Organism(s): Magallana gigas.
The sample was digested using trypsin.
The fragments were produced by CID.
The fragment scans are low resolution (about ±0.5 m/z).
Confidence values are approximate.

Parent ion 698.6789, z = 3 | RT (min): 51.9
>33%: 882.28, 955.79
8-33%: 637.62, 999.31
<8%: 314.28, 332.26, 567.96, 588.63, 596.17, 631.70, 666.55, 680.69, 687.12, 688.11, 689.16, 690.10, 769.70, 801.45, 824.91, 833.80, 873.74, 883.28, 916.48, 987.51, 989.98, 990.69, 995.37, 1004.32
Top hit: PSFPQYLTSEQENELRR
Confidence: 0.90
Modifications: none | Chemical formula: C91H140N26O31 | Explained intensity: 85% | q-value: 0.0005 | Protein: Fructose-bisphosphate aldolase (CGI_10025556, K1RTQ6) | Location: 2-18 | Protein's organism: Magallana gigas | Order not fixed by the main ion series: L7-R17
Fragment assignments: 588.63 (y14+++), 637.62 (y15+++), 666.55 (y16+++), 688.11 (y11++), 769.70 (y12++), 833.80 (y13++), 882.28 (y14++ or b15++), 916.48 (b8-H2O), 955.79 (y15++), 999.31 (y16++)